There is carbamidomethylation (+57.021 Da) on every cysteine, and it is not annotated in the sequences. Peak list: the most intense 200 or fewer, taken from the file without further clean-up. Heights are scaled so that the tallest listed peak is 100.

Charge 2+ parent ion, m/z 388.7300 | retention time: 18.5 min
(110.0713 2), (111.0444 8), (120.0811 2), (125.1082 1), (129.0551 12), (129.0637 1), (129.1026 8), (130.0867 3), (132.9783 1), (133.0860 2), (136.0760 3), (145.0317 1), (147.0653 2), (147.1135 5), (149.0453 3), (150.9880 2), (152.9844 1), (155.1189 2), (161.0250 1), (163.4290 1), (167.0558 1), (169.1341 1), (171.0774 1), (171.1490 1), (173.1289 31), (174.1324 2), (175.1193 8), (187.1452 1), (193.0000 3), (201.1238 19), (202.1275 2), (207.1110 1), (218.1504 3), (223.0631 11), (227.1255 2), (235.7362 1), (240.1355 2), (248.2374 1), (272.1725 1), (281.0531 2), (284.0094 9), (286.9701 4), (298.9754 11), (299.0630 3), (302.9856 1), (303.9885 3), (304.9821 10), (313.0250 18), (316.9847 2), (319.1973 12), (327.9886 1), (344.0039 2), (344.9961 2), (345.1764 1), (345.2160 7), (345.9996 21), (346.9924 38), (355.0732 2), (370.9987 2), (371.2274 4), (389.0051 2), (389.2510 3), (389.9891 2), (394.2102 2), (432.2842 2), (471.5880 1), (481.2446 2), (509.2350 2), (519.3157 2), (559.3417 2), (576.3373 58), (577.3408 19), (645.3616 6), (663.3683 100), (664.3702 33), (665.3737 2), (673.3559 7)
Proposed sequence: ISGSITAK (secure)
Elemental formula: C33H61N9O12
Monoisotopic mass: 775.4440 Da
Precursor error: +1.9 ppm
Matched intensity: 56%
Protein: Oxysterol-binding protein-related protein 5 (OSBPL5, Q9H0X9)
Residues: 496-503
Precursor neutral mass: 775.445 Da
Order taken from the database: none
What each peak is: y1-H2O (129.1026); y1-NH3 (130.0867); y1 (147.1135); a2 (173.1289); a2 iso1 (174.1324); b2 (201.1238); b2 iso1 (202.1275); y2 (218.1504); b3-H2O (240.1355); y3 (319.1973); b4 (345.1764); y4 (432.2842); y5 (519.3157); y6 (576.3373); y6 iso1 (577.3408); y7-H2O (645.3616); y7 (663.3683); y7 iso1 (664.3702); y7 iso2 (665.3737)

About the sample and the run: Organism(s): Homo sapiens. Ions fragmented via HCD.